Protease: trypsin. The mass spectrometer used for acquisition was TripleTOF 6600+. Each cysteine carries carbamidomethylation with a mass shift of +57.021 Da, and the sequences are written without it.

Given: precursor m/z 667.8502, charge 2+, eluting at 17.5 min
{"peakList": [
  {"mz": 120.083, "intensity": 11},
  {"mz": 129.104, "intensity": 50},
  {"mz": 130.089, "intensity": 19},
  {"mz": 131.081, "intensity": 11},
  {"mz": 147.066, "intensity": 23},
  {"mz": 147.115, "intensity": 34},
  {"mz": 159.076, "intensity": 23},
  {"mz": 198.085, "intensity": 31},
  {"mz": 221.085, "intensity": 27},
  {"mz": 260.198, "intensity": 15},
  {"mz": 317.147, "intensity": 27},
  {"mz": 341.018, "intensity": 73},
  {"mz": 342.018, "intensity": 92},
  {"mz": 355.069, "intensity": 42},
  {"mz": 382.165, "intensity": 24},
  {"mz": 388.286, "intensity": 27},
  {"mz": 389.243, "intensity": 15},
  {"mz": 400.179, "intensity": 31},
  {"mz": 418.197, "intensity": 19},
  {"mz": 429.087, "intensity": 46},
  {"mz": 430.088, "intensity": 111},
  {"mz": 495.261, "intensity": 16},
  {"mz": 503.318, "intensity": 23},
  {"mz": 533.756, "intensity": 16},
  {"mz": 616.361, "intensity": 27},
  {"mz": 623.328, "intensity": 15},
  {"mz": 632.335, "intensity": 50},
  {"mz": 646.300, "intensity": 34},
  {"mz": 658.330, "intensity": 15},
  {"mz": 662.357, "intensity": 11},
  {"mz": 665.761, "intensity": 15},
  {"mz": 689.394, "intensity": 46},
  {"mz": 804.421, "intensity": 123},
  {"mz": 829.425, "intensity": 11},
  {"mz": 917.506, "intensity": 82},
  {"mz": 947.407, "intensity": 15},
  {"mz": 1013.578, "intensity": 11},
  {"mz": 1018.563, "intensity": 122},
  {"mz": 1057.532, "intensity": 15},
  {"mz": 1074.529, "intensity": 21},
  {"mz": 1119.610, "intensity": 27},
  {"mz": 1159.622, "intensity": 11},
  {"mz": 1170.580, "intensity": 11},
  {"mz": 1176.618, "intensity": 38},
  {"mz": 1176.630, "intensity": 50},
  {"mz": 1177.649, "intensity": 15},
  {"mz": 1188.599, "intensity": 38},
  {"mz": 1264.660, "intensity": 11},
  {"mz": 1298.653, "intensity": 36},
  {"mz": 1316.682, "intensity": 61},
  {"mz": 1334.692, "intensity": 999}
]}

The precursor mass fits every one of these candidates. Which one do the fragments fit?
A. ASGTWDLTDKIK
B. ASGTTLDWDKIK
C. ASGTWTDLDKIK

Which one? B, ASGTTLDWDKIK. Totals of matched b and y ions: 12 for A, 17 for B and 12 for C.

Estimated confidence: secure
Peaks accounted for:
* 129.104 = y1-H2O
* 130.089 = y1-NH3
* 131.081 = a2
* 147.115 = y1
* 159.076 = b2
* 198.085 = b3-H2O
* 260.198 = y2
* 317.147 = b4
* 388.286 = y3
* 400.179 = b5-H2O
* 418.197 = b5
* 503.318 = y4
* 623.328 = y11-H2O 2+
* 632.335 = y11 2+
* 646.300 = b7
* 689.394 = y5
* 804.421 = y6
* 917.506 = y7
* 947.407 = b9
* 1018.563 = y8
* 1119.610 = y9
* 1159.622 = y10-NH3
* 1170.580 = b11-H2O
* 1176.630 = y10
* 1188.599 = b11
* 1334.692 = precursor